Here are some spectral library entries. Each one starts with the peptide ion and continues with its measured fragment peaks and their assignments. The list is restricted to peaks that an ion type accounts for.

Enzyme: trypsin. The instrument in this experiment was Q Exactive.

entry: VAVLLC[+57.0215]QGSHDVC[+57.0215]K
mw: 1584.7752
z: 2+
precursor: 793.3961
mz: [110.072, 129.103, 130.087, 133.044, 143.118, 147.113, 171.113, 185.166, 199.181, 213.160, 227.176, 253.094, 270.182, 274.122, 284.198, 289.098, 307.145, 326.245, 352.162, 355.270, 383.265, 397.145, 397.279, 406.213, 521.238, 545.727, 658.296, 745.325, 802.352, 913.387, 1072.434, 1073.409, 1090.437, 1203.515, 1316.607]
intensity: [741, 2363, 509, 1516, 2844, 831, 10000, 1505, 549, 1613, 330, 505, 7100, 389, 2411, 337, 2754, 437, 358, 828, 831, 566, 842, 938, 996, 414, 1857, 408, 2556, 1171, 339, 386, 4165, 1508, 530]
label: ["immonium H", "y1-H2O+", "y1-NH3+", "immonium C(cam)", "a2+", "y1+", "b2+", "internal VL-CO", "internal LL-CO", "internal VL", "internal LL", "internal HD", "b3+", "internal LC[+57.0215]", "internal AVL", "internal C[+57.0215]Q", "y2+", "internal VLL", "internal HDV", "a4+", "b4+", "internal GSHD", "internal AVLL", "y3+", "y4+", "y9++", "y5+", "y6+", "y7+", "y8-NH3+", "y9-H2O+", "y9-NH3+", "y9+", "y10+", "y11+"]
Probability: 0.99